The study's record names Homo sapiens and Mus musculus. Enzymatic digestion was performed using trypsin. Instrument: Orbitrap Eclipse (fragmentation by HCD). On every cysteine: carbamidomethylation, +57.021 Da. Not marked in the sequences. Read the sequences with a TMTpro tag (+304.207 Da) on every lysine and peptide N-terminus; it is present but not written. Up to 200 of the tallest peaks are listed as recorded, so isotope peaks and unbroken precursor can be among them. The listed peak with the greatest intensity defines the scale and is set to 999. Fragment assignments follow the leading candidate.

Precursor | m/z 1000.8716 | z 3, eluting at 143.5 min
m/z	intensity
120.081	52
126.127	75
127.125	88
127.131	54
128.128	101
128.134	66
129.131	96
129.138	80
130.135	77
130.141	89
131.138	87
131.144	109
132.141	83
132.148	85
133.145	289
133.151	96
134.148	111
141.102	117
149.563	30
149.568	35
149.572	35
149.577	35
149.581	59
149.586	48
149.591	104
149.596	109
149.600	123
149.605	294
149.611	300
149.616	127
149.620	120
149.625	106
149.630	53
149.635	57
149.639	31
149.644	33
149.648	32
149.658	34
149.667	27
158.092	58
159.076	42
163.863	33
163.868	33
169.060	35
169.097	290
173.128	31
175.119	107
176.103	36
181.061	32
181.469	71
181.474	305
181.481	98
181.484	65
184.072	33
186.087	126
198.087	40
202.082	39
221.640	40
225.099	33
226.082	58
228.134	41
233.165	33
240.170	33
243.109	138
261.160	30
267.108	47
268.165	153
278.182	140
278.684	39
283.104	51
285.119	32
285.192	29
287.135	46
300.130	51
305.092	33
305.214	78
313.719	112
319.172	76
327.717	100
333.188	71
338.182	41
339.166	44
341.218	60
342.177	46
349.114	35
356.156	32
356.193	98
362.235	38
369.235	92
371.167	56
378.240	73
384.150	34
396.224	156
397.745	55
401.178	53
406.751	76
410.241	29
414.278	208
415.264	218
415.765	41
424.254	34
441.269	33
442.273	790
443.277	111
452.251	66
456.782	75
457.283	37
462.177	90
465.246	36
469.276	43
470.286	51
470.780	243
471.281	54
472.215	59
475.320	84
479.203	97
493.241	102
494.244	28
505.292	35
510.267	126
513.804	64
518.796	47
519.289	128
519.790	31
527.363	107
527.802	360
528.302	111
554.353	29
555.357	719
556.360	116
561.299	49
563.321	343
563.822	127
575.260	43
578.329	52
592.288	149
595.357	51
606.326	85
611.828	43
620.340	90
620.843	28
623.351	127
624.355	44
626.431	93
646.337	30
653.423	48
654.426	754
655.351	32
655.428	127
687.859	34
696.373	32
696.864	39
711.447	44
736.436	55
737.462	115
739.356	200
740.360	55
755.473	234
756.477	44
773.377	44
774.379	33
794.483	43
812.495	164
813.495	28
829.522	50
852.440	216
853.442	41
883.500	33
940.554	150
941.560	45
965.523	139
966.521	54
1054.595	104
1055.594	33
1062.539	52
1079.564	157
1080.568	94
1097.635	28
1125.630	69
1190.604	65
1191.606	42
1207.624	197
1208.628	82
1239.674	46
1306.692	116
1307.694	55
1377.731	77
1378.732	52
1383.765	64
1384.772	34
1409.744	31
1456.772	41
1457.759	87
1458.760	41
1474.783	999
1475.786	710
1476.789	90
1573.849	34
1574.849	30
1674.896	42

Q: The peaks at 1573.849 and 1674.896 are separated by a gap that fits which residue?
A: The gap comes to 101.047. The residue that fits is threonine (T), residue mass 101.048.

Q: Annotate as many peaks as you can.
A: 175.12 y1 +R, 319.17 y3 +GS, 479.20 y4 +C, 592.29 y5 +L, 739.36 y6 +F, 852.44 y7 +L, 965.52 y8 +L, 1079.56 y9 +N, 1207.62 y10 +Q, 1306.69 y11 +V, 1377.73 y12 +A, 1474.78 y13 +P, 1573.85 y14 +V, 1674.90 y15 +T, 442.27 b1 +H, 221.64 b1 2+, 555.36 b2 +L, 278.18 b2 2+, 654.43 b3 +V, 327.72 b3 2+, 755.47 b4 +T, 378.24 b4 2+, 812.50 b5 +G, 406.75 b5 2+, 940.55 b6 +Q, 470.78 b6 2+, 1054.60 b7 +N, 527.80 b7 2+, 1125.63 b8 +A, 563.32 b8 2+, 1239.67 b9 +N, 620.34 b9 2+, 158.09 y1-NH3, 462.18 y4-NH3, 575.26 y5-NH3, 1062.54 y9-NH3, 1190.60 y10-NH3, 1456.77 y13-H2O, 1457.76 y13-NH3, 737.46 b4-H2O, 369.24 b4-H2O 2+, 794.48 b5-H2O, 397.75 b5-H2O 2+, 518.80 b7-H2O 2+, 519.29 b7-NH3 2+, 611.83 b9-NH3 2+, 655.35 b10-NH3 2+, 1409.74 b11-H2O, 414.28 a1, 527.36 a2, 626.43 a3, 1097.64 a8, 141.10 int. PA-CO, 159.08 int. TG, 169.10 int. PA, 184.07 int. NS-H2O, 186.09 int. GQ, 202.08 int. NS, 228.13 int. VQ, 233.17 int. LF-CO, 243.11 int. QN, 261.16 int. LF, 268.17 int. VPA, 287.14 int. TGQ, 300.13 int. GQN, 305.09 int. CGS, 341.22 int. NLL, 342.18 int. VQN, 356.19 int. QNL, 371.17 int. GQNA, 396.22 int. PAVQ, 401.18 int. TGQN, 469.28 int. QNLL, 510.27 int. PAVQN, 623.35 int. PAVQNL, 120.08 immonium F, 305.21 cleaved tag, 126.13 tag reporter, 127.13 tag reporter, 127.13 tag reporter, 128.13 tag reporter, 128.13 tag reporter, 129.13 tag reporter, 129.14 tag reporter, 130.14 tag reporter, 130.14 tag reporter, 131.14 tag reporter, 131.14 tag reporter, 132.14 tag reporter, 132.15 tag reporter, 133.15 tag reporter, 133.15 tag reporter, 134.15 tag reporter, 278.68 b2 2+ 13C, 443.28 b1 13C, 471.28 b6 2+ 13C, 519.79 b7-NH3 2+ 13C, 528.30 b7 2+ 13C, 556.36 b2 13C, 563.82 b8 2+ 13C, 620.84 b9 2+ 13C, 624.36 int. PAVQNL 13C, 655.43 b3 13C, 740.36 y6 13C, 756.48 b4 13C, 813.50 b5 13C, 853.44 y7 13C, 941.56 b6 13C, 966.52 y8 13C, 1055.59 b7 13C, 1080.57 y9 13C, 1191.61 y10-NH3 13C, 1208.63 y10 13C, 1307.69 y11 13C, 1378.73 y12 13C, 1458.76 y13-NH3 13C, 1475.79 y13 13C, 1476.79 y13 13C2, 1574.85 y14 13C

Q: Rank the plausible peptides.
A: HLVTGQNANSTVPAVQNLLFLCGSR 0.99

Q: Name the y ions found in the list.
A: y1, y3, y4, y5, y6, y7, y8, y9, y10, y11, y12, y13, y14 and y15.

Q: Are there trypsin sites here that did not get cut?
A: None.